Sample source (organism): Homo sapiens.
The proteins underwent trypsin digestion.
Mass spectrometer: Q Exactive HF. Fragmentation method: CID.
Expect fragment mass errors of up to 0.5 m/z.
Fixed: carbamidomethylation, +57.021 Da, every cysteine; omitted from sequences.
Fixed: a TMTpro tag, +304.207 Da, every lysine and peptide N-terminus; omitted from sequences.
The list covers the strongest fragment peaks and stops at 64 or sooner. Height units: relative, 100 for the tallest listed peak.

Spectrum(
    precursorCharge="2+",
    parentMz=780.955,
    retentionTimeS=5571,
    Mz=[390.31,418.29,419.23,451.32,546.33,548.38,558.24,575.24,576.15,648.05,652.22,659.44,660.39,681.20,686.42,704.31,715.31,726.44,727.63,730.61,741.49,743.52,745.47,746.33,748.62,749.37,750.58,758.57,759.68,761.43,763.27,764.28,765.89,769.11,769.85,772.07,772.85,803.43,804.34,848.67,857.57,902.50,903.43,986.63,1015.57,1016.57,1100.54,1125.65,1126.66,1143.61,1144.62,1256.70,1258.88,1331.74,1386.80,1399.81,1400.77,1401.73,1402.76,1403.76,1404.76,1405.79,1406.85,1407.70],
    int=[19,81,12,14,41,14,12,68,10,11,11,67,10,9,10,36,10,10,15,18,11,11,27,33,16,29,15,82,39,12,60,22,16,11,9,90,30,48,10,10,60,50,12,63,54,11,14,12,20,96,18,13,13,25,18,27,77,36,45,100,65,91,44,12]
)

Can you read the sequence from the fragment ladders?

Converting the precursor at m/z 780.955 (2+) to neutral mass gives 1559.895 Da.

y ions read from the C-terminal end; the starting point is water plus a proton (19.018):
y(n) 575.24: +556.22 = unidentified residues
y(n) 704.31: +129.07 = E
y(n) 803.43: +99.12 = V
y(n) 902.50: +99.07 = V
y(n) 1015.57: +113.07 = L/I
y(n) 1143.61: +128.04 = Q
Going from the last y ion to the whole peptide (MH+): 417.29 = L/I with the terminal +304.21

Starting from a proton (1.007), the b series reads from the N-terminus:
b1 418.29: +417.28 = L/I with the terminal +304.21
b2 546.33: +128.04 = Q
b3 659.44: +113.11 = L/I
b4 758.57: +99.13 = V
b5 857.57: +99.00 = V
b6 986.63: +129.06 = E
b7 1100.54: +113.91 = N
b9 1258.88: +158.34 = maybe A + S, or G + T; order not shown
b10 1386.80: +127.92 = Q
Last b -> MH+ - H2O (whole peptide): 156.09 = R

Putting the steps together: LQLVVEN(158.34 Da)QR. This is not a full sequence. Any L could be I.

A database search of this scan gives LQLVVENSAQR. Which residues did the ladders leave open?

158.34 = SA (calculated 158.069)
Calculated mass 1559.896 Da; observed 1559.895 Da.

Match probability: 0.99
Peak assignments: 575.24 (y5); 704.31 (y6); 803.43 (y7); 902.50 (y8); 1015.57 (y9); 1143.61 (y10); 418.29 (b1); 546.33 (b2); 659.44 (b3); 758.57 (b4); 857.57 (b5); 986.63 (b6); 1100.54 (b7); 1258.88 (b9); 1386.80 (b10); 558.24 (y5-NH3); 1125.65 (y10-H2O); 741.49 (b4-NH3); 390.31 (a1); 730.61 (a4); 772.07 (p-H2O++); 419.23 (b1 isotope); 576.15 (y5 isotope); 660.39 (b3 isotope); 759.68 (b4 isotope); 804.34 (y7 isotope); 903.43 (y8 isotope); 1016.57 (y9 isotope); 1144.62 (y10 isotope)